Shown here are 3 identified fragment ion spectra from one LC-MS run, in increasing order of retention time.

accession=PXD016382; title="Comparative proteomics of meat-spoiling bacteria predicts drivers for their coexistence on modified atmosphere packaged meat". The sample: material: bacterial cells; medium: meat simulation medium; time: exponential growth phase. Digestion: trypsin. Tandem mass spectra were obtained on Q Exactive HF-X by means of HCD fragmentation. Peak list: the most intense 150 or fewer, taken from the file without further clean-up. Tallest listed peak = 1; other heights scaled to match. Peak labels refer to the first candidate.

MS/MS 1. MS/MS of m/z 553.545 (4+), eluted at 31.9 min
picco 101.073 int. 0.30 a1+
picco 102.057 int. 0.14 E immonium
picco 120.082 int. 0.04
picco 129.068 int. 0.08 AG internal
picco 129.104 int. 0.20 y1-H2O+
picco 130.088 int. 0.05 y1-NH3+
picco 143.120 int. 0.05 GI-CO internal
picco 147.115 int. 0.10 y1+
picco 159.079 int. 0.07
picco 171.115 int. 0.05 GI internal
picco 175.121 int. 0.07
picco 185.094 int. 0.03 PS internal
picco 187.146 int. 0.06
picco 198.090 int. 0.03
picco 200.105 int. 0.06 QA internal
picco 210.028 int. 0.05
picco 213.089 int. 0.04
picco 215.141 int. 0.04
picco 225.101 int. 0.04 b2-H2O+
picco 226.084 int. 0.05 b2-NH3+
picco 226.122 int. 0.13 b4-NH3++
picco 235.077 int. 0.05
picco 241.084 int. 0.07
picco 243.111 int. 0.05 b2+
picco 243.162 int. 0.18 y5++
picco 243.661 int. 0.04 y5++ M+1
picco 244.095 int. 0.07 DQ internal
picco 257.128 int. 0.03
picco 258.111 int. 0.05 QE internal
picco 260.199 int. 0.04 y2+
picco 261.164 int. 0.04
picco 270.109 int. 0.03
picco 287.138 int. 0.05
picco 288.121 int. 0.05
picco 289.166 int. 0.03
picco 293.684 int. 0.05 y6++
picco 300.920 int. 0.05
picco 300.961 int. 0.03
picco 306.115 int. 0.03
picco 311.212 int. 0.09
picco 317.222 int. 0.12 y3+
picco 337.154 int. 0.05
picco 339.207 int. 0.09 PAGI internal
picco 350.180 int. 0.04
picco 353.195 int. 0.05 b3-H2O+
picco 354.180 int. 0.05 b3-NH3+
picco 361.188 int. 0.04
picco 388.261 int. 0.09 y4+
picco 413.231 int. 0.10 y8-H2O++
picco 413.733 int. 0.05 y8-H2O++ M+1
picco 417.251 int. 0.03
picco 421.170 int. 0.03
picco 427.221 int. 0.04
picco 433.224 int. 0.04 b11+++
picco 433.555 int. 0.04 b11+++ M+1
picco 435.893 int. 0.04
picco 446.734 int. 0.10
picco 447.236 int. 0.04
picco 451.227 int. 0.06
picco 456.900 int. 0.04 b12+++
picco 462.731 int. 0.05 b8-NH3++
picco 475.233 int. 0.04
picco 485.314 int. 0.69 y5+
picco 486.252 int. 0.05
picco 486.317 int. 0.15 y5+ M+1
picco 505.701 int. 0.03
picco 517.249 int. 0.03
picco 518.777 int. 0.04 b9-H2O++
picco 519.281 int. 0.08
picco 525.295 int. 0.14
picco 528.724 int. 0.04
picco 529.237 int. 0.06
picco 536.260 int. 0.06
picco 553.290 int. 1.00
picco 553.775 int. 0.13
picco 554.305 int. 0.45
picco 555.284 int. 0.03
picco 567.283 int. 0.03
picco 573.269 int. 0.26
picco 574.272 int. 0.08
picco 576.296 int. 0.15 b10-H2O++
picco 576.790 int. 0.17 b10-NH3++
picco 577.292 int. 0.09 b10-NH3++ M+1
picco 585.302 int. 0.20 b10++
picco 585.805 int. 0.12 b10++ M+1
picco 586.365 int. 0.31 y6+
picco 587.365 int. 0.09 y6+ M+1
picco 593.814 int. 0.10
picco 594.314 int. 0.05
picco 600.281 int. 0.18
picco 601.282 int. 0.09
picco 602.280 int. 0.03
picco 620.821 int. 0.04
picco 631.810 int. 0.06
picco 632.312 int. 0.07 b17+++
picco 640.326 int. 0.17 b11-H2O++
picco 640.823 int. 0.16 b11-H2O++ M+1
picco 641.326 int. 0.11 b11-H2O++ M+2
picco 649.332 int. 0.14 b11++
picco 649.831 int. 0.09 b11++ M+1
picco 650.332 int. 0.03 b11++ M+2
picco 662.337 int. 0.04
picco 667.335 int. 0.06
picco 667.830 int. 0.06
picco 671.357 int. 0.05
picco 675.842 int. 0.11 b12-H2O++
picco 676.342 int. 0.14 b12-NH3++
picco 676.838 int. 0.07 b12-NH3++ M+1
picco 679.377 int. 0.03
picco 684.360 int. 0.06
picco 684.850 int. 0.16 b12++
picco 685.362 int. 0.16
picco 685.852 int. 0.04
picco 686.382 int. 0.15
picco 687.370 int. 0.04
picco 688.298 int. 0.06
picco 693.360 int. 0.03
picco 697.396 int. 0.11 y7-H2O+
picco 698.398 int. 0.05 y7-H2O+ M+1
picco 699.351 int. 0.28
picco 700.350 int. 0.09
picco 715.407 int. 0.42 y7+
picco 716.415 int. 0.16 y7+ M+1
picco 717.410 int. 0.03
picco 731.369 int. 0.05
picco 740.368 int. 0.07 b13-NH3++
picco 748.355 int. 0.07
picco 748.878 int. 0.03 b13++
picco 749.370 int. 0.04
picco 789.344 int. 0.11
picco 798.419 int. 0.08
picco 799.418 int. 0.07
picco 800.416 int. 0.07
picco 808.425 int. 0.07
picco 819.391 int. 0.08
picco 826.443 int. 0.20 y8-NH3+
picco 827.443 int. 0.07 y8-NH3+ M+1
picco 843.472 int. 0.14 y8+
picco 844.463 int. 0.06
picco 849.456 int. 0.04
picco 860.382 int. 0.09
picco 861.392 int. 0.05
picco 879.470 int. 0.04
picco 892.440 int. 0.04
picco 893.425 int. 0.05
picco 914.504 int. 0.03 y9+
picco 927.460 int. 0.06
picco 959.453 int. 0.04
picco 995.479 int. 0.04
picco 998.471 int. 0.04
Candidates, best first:
* QNKPSKEELDQAQETPAGIK	99%
Cleavages seen: 11 of 19; Species: Leuconostoc gelidum
Probable second peptide in the scan: REGADAVVATDPDADR (3+), giving y1+ 175.121, y3+ 361.188, y5+ 573.269, b6+ 600.281, y6+ 688.298, b7+ 699.351, y7+ 789.344, b8+ 798.419, y8+ 860.382, y9+ 959.453

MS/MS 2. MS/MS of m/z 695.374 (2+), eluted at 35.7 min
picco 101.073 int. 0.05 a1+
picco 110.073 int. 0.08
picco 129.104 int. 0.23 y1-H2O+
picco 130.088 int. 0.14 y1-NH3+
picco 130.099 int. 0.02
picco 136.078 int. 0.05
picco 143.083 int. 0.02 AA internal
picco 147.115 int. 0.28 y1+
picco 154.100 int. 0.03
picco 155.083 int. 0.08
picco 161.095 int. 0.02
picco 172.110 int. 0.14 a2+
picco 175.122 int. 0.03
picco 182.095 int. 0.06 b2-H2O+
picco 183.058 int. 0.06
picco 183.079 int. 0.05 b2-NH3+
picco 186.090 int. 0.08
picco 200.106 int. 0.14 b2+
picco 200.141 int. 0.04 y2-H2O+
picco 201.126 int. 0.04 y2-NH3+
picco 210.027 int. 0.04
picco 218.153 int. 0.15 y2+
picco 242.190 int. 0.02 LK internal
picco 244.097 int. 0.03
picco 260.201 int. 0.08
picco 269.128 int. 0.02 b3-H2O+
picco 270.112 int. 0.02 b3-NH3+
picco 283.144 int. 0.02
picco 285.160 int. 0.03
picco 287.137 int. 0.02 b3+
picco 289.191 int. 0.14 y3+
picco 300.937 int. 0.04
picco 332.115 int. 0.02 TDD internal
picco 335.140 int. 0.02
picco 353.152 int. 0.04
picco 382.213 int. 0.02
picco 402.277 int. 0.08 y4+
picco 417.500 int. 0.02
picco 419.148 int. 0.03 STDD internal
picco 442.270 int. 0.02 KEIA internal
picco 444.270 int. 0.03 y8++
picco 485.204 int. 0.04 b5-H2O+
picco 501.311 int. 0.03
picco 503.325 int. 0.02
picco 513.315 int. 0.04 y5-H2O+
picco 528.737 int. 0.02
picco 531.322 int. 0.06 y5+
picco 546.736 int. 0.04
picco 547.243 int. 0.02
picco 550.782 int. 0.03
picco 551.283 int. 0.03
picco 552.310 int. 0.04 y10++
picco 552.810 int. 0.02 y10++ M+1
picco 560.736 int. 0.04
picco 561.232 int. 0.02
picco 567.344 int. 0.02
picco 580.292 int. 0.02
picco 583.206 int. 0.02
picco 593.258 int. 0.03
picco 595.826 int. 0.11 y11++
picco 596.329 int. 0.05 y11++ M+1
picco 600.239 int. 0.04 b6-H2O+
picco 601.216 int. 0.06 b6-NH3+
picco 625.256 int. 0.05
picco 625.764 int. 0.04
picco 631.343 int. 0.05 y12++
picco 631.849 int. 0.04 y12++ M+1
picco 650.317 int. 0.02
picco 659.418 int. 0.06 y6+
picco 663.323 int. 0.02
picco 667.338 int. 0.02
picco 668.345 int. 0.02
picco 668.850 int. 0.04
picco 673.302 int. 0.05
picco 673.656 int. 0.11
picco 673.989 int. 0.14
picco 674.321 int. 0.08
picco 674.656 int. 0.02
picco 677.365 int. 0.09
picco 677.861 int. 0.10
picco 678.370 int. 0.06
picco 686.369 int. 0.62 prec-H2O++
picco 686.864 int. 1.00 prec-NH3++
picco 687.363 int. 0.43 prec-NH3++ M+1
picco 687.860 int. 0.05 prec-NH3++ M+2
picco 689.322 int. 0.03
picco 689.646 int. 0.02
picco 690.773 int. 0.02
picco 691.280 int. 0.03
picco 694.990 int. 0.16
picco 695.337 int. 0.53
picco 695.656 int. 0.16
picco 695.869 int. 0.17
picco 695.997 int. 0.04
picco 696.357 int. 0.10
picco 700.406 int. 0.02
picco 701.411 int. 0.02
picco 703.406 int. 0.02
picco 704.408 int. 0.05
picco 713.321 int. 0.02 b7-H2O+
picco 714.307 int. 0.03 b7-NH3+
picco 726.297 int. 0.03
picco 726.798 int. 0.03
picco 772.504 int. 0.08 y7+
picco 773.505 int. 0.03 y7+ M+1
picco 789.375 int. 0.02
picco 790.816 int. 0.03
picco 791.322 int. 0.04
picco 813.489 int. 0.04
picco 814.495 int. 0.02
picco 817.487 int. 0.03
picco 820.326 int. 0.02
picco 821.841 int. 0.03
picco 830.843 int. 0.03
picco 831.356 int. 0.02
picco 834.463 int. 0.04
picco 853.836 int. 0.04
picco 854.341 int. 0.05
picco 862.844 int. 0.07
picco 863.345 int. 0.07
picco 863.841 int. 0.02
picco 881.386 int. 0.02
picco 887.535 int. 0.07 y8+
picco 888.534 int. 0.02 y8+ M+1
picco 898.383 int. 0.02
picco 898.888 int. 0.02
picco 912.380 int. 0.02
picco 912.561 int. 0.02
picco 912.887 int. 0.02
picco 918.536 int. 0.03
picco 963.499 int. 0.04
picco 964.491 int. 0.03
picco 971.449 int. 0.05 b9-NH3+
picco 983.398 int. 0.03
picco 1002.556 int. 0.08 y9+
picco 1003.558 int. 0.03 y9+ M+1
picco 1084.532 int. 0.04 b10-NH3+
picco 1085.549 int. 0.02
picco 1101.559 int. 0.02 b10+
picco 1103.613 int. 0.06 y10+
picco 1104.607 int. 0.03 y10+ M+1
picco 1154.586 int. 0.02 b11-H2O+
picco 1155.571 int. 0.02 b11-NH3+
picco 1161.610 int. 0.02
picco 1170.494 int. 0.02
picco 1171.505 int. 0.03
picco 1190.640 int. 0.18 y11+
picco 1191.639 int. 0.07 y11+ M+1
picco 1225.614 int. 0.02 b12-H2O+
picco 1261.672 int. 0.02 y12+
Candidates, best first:
* QASTDDLKEIAAK	99%
Cleavages seen: 12 of 12

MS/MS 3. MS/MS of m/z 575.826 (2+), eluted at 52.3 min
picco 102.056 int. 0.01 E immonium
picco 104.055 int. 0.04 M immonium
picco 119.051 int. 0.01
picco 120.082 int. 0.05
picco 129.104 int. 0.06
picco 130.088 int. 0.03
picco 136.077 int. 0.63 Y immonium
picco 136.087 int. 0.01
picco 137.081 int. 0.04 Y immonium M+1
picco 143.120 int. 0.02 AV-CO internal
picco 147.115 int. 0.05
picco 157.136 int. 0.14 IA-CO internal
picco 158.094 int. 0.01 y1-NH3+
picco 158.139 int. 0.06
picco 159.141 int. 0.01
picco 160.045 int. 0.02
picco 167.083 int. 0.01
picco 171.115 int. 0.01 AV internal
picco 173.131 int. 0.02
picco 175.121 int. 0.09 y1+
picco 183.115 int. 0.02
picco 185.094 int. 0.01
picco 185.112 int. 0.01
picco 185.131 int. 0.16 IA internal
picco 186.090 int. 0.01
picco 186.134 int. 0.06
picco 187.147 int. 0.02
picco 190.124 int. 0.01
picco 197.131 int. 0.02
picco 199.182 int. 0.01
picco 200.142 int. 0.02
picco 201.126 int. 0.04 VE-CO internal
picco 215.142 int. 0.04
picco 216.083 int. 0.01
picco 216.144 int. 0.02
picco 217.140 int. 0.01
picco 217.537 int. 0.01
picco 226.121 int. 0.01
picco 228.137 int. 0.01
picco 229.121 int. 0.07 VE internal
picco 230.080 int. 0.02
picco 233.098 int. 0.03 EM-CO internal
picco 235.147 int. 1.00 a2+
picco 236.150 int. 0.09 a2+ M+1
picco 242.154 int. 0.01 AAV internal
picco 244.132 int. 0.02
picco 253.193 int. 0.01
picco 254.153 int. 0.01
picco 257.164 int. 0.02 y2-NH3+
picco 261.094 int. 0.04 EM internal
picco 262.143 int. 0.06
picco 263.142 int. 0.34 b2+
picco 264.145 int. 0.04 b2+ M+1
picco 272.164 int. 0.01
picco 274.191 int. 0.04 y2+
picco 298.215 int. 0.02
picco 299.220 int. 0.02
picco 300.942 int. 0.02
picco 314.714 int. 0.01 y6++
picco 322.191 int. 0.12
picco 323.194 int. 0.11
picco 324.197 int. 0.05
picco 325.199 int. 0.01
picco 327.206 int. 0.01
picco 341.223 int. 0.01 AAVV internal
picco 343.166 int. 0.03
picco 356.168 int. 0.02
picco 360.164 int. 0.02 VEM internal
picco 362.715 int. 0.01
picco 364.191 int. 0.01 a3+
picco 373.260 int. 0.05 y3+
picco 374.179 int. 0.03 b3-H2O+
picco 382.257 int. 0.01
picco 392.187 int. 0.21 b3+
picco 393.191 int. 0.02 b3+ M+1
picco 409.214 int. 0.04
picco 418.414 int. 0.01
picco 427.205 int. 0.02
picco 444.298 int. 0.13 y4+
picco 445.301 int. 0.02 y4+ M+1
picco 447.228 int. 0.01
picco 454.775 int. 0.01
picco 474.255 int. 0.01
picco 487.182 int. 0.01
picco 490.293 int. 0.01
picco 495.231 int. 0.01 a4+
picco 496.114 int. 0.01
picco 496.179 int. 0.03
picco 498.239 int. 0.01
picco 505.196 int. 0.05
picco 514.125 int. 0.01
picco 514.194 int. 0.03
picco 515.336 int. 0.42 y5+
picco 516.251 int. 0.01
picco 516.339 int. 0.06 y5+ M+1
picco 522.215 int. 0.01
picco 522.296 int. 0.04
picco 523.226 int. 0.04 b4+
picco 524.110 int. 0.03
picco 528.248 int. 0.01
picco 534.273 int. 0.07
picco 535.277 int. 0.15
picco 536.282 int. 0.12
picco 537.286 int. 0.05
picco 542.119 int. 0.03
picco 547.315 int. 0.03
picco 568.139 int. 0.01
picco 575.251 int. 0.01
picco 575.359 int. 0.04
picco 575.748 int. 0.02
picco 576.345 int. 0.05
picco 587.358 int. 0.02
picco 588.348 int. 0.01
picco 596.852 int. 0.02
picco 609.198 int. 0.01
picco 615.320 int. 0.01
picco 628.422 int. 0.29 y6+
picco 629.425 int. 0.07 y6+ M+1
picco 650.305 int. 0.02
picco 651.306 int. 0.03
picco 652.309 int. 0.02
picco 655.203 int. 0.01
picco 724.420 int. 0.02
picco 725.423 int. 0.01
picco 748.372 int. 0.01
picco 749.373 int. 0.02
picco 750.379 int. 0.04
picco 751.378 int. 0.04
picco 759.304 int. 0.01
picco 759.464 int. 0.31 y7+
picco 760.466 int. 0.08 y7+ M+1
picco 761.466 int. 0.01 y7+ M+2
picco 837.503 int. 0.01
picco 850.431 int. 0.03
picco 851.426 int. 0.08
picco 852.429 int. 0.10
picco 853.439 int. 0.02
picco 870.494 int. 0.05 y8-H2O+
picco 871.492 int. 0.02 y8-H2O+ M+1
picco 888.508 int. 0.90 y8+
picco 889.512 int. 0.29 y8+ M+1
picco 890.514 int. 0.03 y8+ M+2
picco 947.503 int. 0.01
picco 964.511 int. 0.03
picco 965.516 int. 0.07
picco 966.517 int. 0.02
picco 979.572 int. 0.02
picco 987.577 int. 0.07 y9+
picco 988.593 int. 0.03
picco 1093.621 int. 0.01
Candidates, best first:
* YVEMIAAVVR	99%
Cleavages seen: 9 of 9; Species: Leuconostoc gelidum